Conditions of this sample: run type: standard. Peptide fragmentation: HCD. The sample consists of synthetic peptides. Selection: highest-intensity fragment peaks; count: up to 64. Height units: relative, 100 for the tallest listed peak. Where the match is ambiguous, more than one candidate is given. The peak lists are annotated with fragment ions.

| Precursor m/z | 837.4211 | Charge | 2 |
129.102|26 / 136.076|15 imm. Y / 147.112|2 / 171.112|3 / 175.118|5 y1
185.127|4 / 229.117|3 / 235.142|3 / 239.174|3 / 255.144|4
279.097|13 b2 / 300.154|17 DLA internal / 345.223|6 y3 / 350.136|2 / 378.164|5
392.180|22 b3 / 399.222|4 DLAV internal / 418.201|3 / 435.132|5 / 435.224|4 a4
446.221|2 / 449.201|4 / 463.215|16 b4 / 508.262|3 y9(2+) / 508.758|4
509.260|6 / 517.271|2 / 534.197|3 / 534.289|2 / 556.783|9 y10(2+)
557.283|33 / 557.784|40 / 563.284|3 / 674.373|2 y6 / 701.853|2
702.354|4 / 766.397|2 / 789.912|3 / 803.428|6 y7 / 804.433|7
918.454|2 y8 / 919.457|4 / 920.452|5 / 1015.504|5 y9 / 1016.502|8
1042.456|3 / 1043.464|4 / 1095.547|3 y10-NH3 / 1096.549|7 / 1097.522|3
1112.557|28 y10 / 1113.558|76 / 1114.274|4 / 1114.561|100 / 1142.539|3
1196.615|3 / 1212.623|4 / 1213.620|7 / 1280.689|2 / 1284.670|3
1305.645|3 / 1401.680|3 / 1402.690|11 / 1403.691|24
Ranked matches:
#1 YDLAVPPDETVEGLR - 0.99
Modified residues: none; Calculated monoisotopic mass: 1672.8308 Da; Precursor mass error: -1.9 ppm; Share of listed intensity explained: 26%; Observed mass: 1672.828 Da